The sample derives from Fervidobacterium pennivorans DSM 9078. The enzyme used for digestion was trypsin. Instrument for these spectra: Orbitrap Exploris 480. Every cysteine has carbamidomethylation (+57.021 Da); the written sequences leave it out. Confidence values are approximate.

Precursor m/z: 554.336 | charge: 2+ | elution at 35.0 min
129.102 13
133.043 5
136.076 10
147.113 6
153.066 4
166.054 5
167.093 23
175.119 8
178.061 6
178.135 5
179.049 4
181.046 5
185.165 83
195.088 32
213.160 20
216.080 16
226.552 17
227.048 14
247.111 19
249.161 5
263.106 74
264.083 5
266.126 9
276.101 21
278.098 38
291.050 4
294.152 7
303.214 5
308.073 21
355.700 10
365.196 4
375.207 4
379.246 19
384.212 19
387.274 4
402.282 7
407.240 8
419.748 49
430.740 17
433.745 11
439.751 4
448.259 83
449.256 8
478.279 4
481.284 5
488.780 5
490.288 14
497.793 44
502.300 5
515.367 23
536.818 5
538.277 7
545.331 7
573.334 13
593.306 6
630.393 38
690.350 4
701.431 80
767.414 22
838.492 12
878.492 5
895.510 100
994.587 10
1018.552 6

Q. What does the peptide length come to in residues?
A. Its length is 10 residues.

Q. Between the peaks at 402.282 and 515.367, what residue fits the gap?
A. The gap comes to 113.085. The residue that fits is leucine or isoleucine (L/I), residue mass 113.084.

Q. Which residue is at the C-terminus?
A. Residue: lysine (K).

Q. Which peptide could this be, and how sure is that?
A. IVGHADIVRK
Estimated confidence: 99%

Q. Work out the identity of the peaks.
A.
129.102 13 y1-H2O
133.043 5 ?
136.076 10 ?
147.113 6 y1
153.066 4 ?
166.054 5 ?
167.093 23 int GH-CO
175.119 8 ?
178.061 6 ?
178.135 5 ?
179.049 4 ?
181.046 5 ?
185.165 83 a2
195.088 32 int GH
213.160 20 b2
216.080 16 ?
226.552 17 ?
227.048 14 ?
247.111 19 ?
249.161 5 ?
263.106 74 ?
264.083 5 ?
266.126 9 int GHA
276.101 21 ?
278.098 38 ?
291.050 4 ?
294.152 7 ?
303.214 5 y2
308.073 21 ?
355.700 10 ?
365.196 4 ?
375.207 4 ?
379.246 19 a4
384.212 19 ?
387.274 4 ?
402.282 7 y3
407.240 8 b4
419.748 49 y7²⁺
430.740 17 ?
433.745 11 ?
439.751 4 ?
448.259 83 y8²⁺
449.256 8 ?
478.279 4 b5
481.284 5 b9²⁺
488.780 5 ?
490.288 14 ?
497.793 44 y9²⁺
502.300 5 ?
515.367 23 y4
536.818 5 ?
538.277 7 ?
545.331 7 parent-H2O²⁺
573.334 13 ?
593.306 6 b6
630.393 38 y5
690.350 4 ?
701.431 80 y6
767.414 22 ?
838.492 12 y7
878.492 5 y8-NH3
895.510 100 y8
994.587 10 y9
1018.552 6 ?